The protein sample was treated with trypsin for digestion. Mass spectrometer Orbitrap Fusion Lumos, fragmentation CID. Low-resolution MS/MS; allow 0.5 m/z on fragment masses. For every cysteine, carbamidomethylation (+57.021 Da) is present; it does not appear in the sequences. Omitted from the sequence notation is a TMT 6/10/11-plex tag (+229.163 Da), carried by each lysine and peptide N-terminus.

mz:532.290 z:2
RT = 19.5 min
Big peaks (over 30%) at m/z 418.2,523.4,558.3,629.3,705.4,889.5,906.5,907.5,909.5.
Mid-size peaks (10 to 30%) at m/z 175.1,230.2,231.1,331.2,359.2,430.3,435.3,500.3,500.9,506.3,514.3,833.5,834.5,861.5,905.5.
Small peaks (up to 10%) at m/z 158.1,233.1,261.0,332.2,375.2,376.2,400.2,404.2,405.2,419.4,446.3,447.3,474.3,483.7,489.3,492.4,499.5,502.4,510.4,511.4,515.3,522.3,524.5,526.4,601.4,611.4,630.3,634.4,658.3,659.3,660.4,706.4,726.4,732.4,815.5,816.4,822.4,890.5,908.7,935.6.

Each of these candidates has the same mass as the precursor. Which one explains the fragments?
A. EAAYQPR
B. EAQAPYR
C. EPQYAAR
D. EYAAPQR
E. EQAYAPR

It's B: EAQAPYR.

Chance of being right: 99%
Fragment ions:
ion	m/z
y1-17	158.1
y1	175.1
a1	331.2
b1	359.2
y3-17	418.2
y3-17 iso1	419.4
b2	430.3
y3	435.3
y4-17	489.3
y4	506.3
parent-18(2+)	523.4
b3	558.3
a4	601.4
b4-18	611.4
b4	629.3
b4 iso1	630.3
y5	634.4
y6	705.4
y6 iso1	706.4
b5	726.4
a6	861.5
b6	889.5
b6 iso1	890.5